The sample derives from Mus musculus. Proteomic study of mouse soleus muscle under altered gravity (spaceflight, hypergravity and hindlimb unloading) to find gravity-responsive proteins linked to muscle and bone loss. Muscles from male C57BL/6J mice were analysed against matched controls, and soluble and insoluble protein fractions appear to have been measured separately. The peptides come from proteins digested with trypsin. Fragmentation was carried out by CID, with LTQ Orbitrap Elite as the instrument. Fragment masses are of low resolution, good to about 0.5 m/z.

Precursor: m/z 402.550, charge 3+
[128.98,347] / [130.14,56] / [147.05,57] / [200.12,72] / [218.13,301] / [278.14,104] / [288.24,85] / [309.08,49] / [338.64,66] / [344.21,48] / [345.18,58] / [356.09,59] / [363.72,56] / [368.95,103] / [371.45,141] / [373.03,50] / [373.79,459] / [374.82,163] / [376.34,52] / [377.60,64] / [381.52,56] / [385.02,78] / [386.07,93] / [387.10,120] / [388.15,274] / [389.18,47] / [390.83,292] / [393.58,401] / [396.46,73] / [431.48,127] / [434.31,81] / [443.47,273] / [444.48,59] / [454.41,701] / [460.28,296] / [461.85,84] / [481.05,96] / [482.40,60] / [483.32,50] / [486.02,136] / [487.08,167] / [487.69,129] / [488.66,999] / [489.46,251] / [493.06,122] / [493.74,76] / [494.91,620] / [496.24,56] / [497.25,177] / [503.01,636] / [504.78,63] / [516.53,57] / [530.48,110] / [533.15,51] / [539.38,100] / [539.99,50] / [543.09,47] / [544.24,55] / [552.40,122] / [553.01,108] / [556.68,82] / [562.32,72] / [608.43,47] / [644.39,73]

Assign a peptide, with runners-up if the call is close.
TKDDLAKSEAK
Est. probability: 0.99

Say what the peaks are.
128.98 -> y1-H2O, 147.05 -> y1, 218.13 -> y2, 345.18 -> b3, 373.79 -> y7++, 387.10 -> b7++, 431.48 -> y8++, 434.31 -> y4, 460.28 -> b4, 488.66 -> y9++, 494.91 -> b9++, 530.48 -> b10++, 553.01 -> y10++, 562.32 -> y5, 644.39 -> b6